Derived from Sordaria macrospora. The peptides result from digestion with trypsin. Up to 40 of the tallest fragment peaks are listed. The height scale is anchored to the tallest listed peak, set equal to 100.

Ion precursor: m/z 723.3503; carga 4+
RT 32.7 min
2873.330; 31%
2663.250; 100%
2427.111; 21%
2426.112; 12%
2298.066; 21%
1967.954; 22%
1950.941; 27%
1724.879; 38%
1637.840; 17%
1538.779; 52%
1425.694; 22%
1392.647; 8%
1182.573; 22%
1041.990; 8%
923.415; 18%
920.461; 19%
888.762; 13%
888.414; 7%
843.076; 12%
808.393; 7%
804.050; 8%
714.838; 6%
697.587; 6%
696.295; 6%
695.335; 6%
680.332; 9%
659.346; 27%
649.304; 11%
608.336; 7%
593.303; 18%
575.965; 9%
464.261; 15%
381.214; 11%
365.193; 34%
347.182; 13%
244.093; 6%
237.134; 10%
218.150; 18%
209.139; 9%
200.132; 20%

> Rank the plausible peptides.
#1 NLHVESQDQDSVLKDTSRDDNIYAK	very high

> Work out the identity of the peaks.
209.14,HV-CO internal
218.15,y2
237.13,HV internal
244.09,QD internal
347.18,b3-H2O
365.19,b3
381.21,y3
464.26,b4
593.30,b5
608.34,y5
649.30,y11²⁺
680.33,b6
808.39,b7
888.41,y23³⁺
920.46,y16²⁺
923.42,b8
1041.99,y18²⁺
1182.57,y10
1425.69,y12
1538.78,y13
1637.84,y14
1724.88,y15
1950.94,y17-NH3
1967.95,y17
2298.07,y20
2427.11,y21
2663.25,y23